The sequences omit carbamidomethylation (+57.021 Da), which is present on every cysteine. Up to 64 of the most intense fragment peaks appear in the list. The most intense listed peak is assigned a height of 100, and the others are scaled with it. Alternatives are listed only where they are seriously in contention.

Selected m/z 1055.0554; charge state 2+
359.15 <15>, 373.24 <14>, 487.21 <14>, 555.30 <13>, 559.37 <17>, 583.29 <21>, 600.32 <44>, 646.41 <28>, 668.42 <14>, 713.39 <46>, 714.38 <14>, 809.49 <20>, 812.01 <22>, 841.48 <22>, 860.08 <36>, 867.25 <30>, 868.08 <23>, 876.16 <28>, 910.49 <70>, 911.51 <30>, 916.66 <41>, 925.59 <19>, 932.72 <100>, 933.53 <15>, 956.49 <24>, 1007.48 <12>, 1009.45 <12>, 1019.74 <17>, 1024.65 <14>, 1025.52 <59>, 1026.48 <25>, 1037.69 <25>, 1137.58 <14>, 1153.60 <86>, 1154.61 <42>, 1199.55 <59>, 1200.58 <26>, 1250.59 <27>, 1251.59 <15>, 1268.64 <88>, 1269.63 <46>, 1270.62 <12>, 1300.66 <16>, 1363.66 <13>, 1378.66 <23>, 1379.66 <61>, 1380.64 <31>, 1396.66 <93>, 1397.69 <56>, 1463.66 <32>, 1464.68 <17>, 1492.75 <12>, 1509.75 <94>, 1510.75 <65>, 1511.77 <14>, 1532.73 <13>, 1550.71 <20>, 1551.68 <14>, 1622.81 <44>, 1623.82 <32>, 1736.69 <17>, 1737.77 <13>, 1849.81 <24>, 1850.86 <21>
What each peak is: 932.72 (y15++), 1509.75 (y12), 1396.66 (y11), 1268.64 (y10), 1153.60 (y9), 910.49 (y7), 1510.75 (y12 isotope), 1379.66 (y11-NH3), 1199.55 (b10), 1025.52 (y8), 1397.69 (y11 isotope), 1269.63 (y10 isotope), 713.39 (b6), 600.32 (b5), 1622.81 (y13), 1154.61 (y9 isotope), 1623.82 (y13 isotope), 1463.66 (b12), 1380.64 (y11-NH3 isotope), 911.51 (y7 isotope), 646.41 (y5), 876.16 (y14++), 1250.59 (y10-H2O), 1200.58 (b10 isotope), 1026.48 (y8 isotope), 1849.81 (b15), 956.49 (b8), 1378.66 (y11-H2O), 812.01 (y13++), 841.48 (b7), 1850.86 (b15 isotope), 583.29 (b5-NH3), 1550.71 (b13), 809.49 (y6), 925.59 (b15++), 1464.68 (b12 isotope), 1736.69 (b14), 559.37 (y4), 1300.66 (b11), 359.15 (b3), 487.21 (b4), 373.24 (y3), 1551.68 (b13 isotope), 714.38 (b6 isotope), 1532.73 (b13-H2O), 1737.77 (b14 isotope), 1007.48 (y8-H2O), 1492.75 (y12-NH3)
Matches:
- [+43.0058]-AMLQLLQDKDTYSWLLK (more likely than not, 75%)
- another sequence or form (less likely, 25%)

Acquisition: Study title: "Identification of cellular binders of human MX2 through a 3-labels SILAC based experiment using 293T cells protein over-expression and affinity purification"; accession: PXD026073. Biological source: Homo sapiens. Experimental condition: strain: 293T; material: cell lysate; extract: streptavidin affinity purification. Digest: trypsin. Acquisition instrument: LTQ Orbitrap Velos. MS2 resolution: low (0.5 m/z tolerance).